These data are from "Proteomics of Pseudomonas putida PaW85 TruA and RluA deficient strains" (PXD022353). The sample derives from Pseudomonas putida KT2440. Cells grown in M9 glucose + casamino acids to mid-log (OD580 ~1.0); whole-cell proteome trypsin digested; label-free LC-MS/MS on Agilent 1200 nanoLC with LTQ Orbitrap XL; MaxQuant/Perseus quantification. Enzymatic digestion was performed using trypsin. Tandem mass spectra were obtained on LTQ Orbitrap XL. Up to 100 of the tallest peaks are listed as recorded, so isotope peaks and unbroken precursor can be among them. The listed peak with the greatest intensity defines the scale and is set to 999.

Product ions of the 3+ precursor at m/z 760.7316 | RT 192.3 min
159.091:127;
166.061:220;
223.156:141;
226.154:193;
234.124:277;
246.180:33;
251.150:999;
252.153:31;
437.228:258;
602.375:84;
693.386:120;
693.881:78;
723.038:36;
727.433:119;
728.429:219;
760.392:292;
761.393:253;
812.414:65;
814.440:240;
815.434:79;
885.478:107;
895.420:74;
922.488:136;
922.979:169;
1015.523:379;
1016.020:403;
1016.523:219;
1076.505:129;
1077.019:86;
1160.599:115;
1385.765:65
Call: LHWTIDEPKFQAPDLGWVK 0.90
Modified residues: none
Elemental formula: C109H158N26O28
Calculated monoisotopic mass: 2279.1739 Da
Share of listed intensity explained: 65%
Source protein: Glucans biosynthesis protein G (opgG, Q88D03)
Protein positions: 380-398
Precursor neutral mass: 2279.173 Da
Peak assignments: y2 = 246.180, y5 = 602.375, y7 = 814.440, y8 = 885.478, y10 = 1160.599, y12 = 1385.765, y12(2+) = 693.386, y16(2+) = 922.488, y17(2+) = 1015.523, y18(3+) = 723.038, b2 = 251.150, b3 = 437.228, b7 = 895.420, a2 = 223.156, PK internal = 226.154, immonium W = 159.091, b2 isotope = 252.153, y17(2+) isotope = 1016.020, y17(2+) 2nd isotope = 1016.523